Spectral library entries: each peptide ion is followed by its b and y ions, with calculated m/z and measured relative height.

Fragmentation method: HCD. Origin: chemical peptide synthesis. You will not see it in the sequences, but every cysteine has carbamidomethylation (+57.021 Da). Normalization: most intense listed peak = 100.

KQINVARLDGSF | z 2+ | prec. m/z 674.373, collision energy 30
mz[166.086]=17 (y1)
mz[253.118]=7 (y2)
mz[257.161]=14 (b2)
mz[310.140]=2 (y3)
mz[370.245]=19 (b3)
mz[405.751]=3 (b7^2)
mz[462.293]=3 (b8^2)
mz[519.806]=35 (b9^2)
mz[538.251]=2 (y5)
mz[548.317]=6 (b10^2)
mz[591.833]=20 (b11^2)
mz[610.325]=5 (y11^2)
mz[654.393]=2 (b6)
mz[694.352]=10 (y6)
mz[765.389]=30 (y7)
mz[810.494]=3 (b7)
mz[864.457]=16 (y8)
mz[978.500]=59 (y9)
mz[1038.605]=3 (b9)
mz[1091.584]=100 (y10)
mz[1095.627]=2 (b10)
mz[1219.643]=47 (y11)

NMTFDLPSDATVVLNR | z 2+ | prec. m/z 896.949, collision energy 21
mz[175.119]=2 (y1)
mz[246.091]=15 (b2)
mz[289.162]=5 (y2)
mz[347.138]=9 (b3)
mz[402.246]=10 (y3)
mz[494.207]=2 (b4)
mz[501.314]=12 (y4)
mz[536.293]=2 (y10^2)
mz[592.835]=2 (y11^2)
mz[600.383]=3 (y5)
mz[609.234]=13 (b5)
mz[701.430]=3 (y6)
mz[722.318]=24 (b6)
mz[723.883]=1 (y13^2)
mz[772.468]=3 (y7)
mz[774.407]=7 (y14^2)
mz[887.495]=2 (y8)
mz[974.527]=4 (y9)
mz[1071.579]=100 (y10)
mz[1092.467]=1 (b10)
mz[1184.663]=9 (y11)
mz[1292.583]=2 (b12)
mz[1299.690]=15 (y12)
mz[1391.651]=2 (b13)
mz[1446.759]=10 (y13)
mz[1547.806]=5 (y14)

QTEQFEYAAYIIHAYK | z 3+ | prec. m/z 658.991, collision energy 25
mz[147.113]=16 (y1)
mz[230.114]=16 (b2)
mz[259.640]=1 (y4^2)
mz[310.176]=14 (y2)
mz[316.182]=4 (y5^2)
mz[359.156]=23 (b3)
mz[372.724]=15 (y6^2)
mz[381.213]=23 (y3)
mz[454.255]=38 (y7^2)
mz[487.215]=6 (b4)
mz[489.774]=39 (y8^2)
mz[518.272]=41 (y4)
mz[525.293]=34 (y9^2)
mz[606.824]=56 (y10^2)
mz[631.356]=67 (y5)
mz[634.283]=5 (b5)
mz[671.346]=61 (y11^2)
mz[744.440]=62 (y6)
mz[744.880]=100 (y12^2)
mz[763.326]=24 (b6)
mz[797.880]=1 (b13^2)
mz[808.909]=27 (y13^2)
mz[833.399]=2 (b14^2)
mz[873.430]=26 (y14^2)
mz[907.504]=66 (y7)
mz[914.931]=3 (b15^2)
mz[923.954]=12 (y15^2)
mz[926.389]=11 (b7)
mz[978.541]=54 (y8)
mz[997.426]=6 (b8)
mz[1049.578]=30 (y9)
mz[1068.463]=10 (b9)
mz[1212.641]=13 (y10)
mz[1231.527]=3 (b10)
mz[1341.684]=4 (y11)
mz[1488.752]=2 (y12)

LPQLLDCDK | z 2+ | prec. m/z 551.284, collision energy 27
mz[147.113]=2 (y1)
mz[211.144]=6 (b2)
mz[262.140]=1 (y2)
mz[339.203]=6 (b3)
mz[422.170]=5 (y3)
mz[446.216]=2 (y7^2)
mz[452.287]=3 (b4)
mz[494.742]=100 (y8^2)
mz[537.197]=7 (y4)
mz[565.371]=1 (b5)
mz[650.281]=11 (y5)
mz[680.398]=2 (b6)
mz[763.365]=16 (y6)
mz[891.424]=12 (y7)
mz[955.455]=1 (b8)
mz[988.477]=7 (y8)

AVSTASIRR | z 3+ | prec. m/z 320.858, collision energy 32
mz[171.113]=16 (b2)
mz[175.119]=88 (y1)
mz[222.656]=1 (y3^2)
mz[266.172]=6 (y4^2)
mz[301.690]=18 (y5^2)
mz[331.220]=3 (y2)
mz[352.214]=29 (y6^2)
mz[395.730]=100 (y7^2)
mz[444.304]=4 (y3)
mz[445.264]=9 (y8^2)
mz[531.336]=14 (y4)
mz[602.373]=16 (y5)
mz[703.421]=3 (y6)
mz[790.453]=2 (y7)

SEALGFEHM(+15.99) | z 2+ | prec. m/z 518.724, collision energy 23
mz[166.053]=6 (y1)
mz[217.082]=57 (b2)
mz[288.119]=67 (b3)
mz[303.112]=6 (y2)
mz[375.168]=3 (y6^2)
mz[401.203]=17 (b4)
mz[410.687]=11 (y7^2)
mz[432.155]=7 (y3)
mz[458.225]=3 (b5)
mz[475.208]=1 (y8^2)
mz[579.223]=14 (y4)
mz[605.293]=2 (b6)
mz[636.245]=100 (y5)
mz[749.329]=41 (y6)
mz[820.366]=69 (y7)
mz[871.394]=2 (b8)

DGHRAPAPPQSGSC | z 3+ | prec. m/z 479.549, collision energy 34
mz[179.048]=100 (y1)
mz[266.081]=21 (y2)
mz[269.130]=6 (b5^2)
mz[310.115]=2 (b3)
mz[317.656]=5 (b6^2)
mz[323.102]=2 (y3)
mz[353.175]=26 (b7^2)
mz[401.701]=41 (b8^2)
mz[410.134]=2 (y4)
mz[450.228]=11 (b9^2)
mz[466.216]=4 (b4)
mz[514.257]=16 (b10^2)
mz[537.253]=9 (b5)
mz[557.773]=4 (b11^2)
mz[586.284]=5 (b12^2)
mz[629.800]=2 (b13^2)
mz[705.343]=36 (b7)
mz[802.395]=3 (b8)

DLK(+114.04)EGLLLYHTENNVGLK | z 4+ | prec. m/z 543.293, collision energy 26
mz[147.113]=8 (y1)
mz[229.118]=12 (b2)
mz[236.132]=3 (b3^2)
mz[300.653]=2 (b4^2)
mz[317.218]=11 (y3)
mz[329.164]=2 (b5^2)
mz[385.706]=5 (b6^2)
mz[416.287]=2 (y4)
mz[429.895]=3 (y11^3)
mz[467.589]=10 (y12^3)
mz[471.256]=8 (b3)
mz[505.284]=5 (y13^3)
mz[506.265]=19 (y9^2)
mz[524.291]=5 (y14^3)
mz[587.796]=45 (y10^2)
mz[644.338]=83 (y11^2)
mz[648.018]=46 (y16^3)
mz[657.320]=13 (b5)
mz[700.880]=100 (y12^2)
mz[770.404]=25 (b6)
mz[773.415]=4 (y7)
mz[785.933]=24 (y14^2)
mz[820.918]=3 (b13^2)
mz[850.454]=8 (y15^2)
mz[874.463]=13 (y8)
mz[877.939]=3 (b14^2)
mz[883.488]=9 (b7)
mz[927.473]=23 (b15^2)
mz[1011.522]=3 (y9)
mz[1174.585]=2 (y10)

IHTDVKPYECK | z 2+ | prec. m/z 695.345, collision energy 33
mz[147.113]=6 (y1)
mz[251.150]=100 (b2)
mz[307.143]=32 (y2)
mz[352.198]=12 (b3)
mz[436.186]=7 (y3)
mz[462.236]=1 (y7^2)
mz[467.225]=11 (b4)
mz[566.293]=10 (b5)
mz[570.274]=6 (y9^2)
mz[599.249]=5 (y4)
mz[622.292]=5 (b10^2)
mz[638.803]=54 (y10^2)
mz[694.388]=3 (b6)
mz[696.302]=77 (y5)
mz[824.397]=15 (y6)
mz[923.466]=20 (y7)
mz[954.504]=1 (b8)
mz[1038.492]=16 (y8)
mz[1083.547]=5 (b9)
mz[1139.540]=59 (y9)
mz[1243.578]=1 (b10)
mz[1276.599]=1 (y10)

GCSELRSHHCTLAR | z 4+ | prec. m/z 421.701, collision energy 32
mz[175.119]=17 (y1)
mz[218.059]=13 (b2)
mz[246.156]=10 (y2)
mz[310.663]=2 (y5^2)
mz[359.240]=12 (y3)
mz[379.192]=70 (y6^2)
mz[417.556]=21 (y10^3)
mz[447.722]=2 (y7^2)
mz[460.288]=35 (y4)
mz[460.570]=11 (y11^3)
mz[489.581]=100 (y12^3)
mz[491.238]=4 (y8^2)
mz[542.924]=6 (y13^3)
mz[569.288]=4 (y9^2)
mz[620.318]=77 (y5)
mz[625.830]=14 (y10^2)
mz[690.352]=2 (y11^2)
mz[733.868]=1 (y12^2)
mz[757.377]=9 (y6)

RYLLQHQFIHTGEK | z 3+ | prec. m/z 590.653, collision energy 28
mz[147.113]=30 (y1)
mz[276.155]=7 (y2)
mz[333.177]=14 (y3)
mz[406.232]=47 (b6^2)
mz[433.256]=7 (b3)
mz[434.225]=25 (y4)
mz[470.262]=100 (b7^2)
mz[480.251]=9 (y8^2)
mz[543.796]=28 (b8^2)
mz[546.340]=22 (b4)
mz[548.780]=37 (y9^2)
mz[571.283]=35 (y5)
mz[600.338]=16 (b9^2)
mz[668.867]=15 (b10^2)
mz[674.398]=84 (b5)
mz[684.367]=27 (y6)
mz[719.391]=9 (b11^2)
mz[747.902]=6 (b12^2)
mz[807.425]=8 (y13^2)
mz[811.457]=30 (b6)
mz[831.436]=76 (y7)
mz[959.495]=31 (y8)
mz[1096.553]=8 (y9)
mz[1199.668]=6 (b9)

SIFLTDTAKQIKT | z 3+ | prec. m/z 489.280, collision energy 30
mz[120.066]=8 (y1)
mz[201.123]=76 (b2)
mz[248.160]=30 (y2)
mz[348.192]=9 (b3)
mz[361.245]=4 (y3)
mz[395.245]=6 (y7^2)
mz[452.759]=9 (y8^2)
mz[489.303]=20 (y4)
mz[503.282]=59 (y9^2)
mz[559.824]=45 (y10^2)
mz[617.398]=9 (y5)
mz[633.359]=100 (y11^2)
mz[688.435]=9 (y6)
mz[689.901]=1 (y12^2)
mz[789.483]=13 (y7)
mz[904.510]=16 (y8)
mz[1005.557]=47 (y9)
mz[1118.642]=2 (y10)

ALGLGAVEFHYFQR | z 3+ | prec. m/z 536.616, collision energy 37
mz[175.119]=30 (y1)
mz[185.128]=79 (b2)
mz[242.150]=65 (b3)
mz[303.178]=14 (y2)
mz[375.688]=40 (y5^2)
mz[449.222]=25 (y6^2)
mz[450.246]=44 (y3)
mz[513.743]=14 (y7^2)
mz[563.277]=24 (y8^2)
mz[598.796]=13 (y9^2)
mz[613.309]=100 (y4)
mz[627.307]=37 (y10^2)
mz[683.849]=5 (y11^2)
mz[712.359]=10 (y12^2)
mz[750.368]=81 (y5)
mz[897.437]=76 (y6)
mz[1026.479]=83 (y7)
mz[1125.548]=31 (y8)
mz[1196.585]=6 (y9)
mz[1253.606]=21 (y10)